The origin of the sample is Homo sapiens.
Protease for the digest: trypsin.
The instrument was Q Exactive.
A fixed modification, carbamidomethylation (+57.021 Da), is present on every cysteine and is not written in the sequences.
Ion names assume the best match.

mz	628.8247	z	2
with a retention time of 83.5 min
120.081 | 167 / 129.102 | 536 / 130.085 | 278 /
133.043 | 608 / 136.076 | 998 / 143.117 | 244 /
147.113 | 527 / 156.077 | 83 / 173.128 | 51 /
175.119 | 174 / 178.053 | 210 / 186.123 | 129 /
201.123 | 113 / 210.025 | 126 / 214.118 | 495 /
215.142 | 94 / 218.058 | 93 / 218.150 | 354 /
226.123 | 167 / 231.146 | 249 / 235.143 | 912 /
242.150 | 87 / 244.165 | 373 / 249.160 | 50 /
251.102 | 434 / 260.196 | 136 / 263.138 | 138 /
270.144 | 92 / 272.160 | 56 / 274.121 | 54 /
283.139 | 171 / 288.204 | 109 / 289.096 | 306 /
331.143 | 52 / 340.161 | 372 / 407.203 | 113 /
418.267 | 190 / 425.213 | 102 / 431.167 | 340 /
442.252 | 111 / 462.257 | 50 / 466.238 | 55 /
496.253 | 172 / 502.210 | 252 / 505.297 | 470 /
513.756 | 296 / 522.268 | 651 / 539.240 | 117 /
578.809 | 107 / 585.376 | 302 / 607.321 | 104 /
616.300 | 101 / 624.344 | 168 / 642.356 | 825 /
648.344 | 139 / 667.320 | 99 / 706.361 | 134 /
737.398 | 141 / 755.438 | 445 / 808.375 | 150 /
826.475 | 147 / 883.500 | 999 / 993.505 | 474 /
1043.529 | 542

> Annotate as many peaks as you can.
m/z 147.113: y1
m/z 218.150: y2
m/z 418.267: y4
m/z 505.297: y5
m/z 642.356: y6
m/z 755.438: y7
m/z 826.475: y8
m/z 883.500: y9
m/z 442.252: y9++
m/z 1043.529: y10
m/z 522.268: y10++
m/z 578.809: y11++
m/z 214.118: b2
m/z 431.167: b4
m/z 502.210: b5
m/z 129.102: y1-H2O
m/z 130.085: y1-NH3
m/z 201.123: y2-NH3
m/z 624.344: y6-H2O
m/z 513.756: y10-NH3++
m/z 186.123: a2
m/z 218.058: internal CG
m/z 242.150: internal GAI
m/z 272.160: internal SIA
m/z 274.121: internal LC
m/z 289.096: internal CGA
m/z 331.143: internal LCG
m/z 425.213: internal IHSS
m/z 133.043: Imm-C(cam)

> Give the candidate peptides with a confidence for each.
[Carbamyl]-GLCGAIHSSIAK 0.90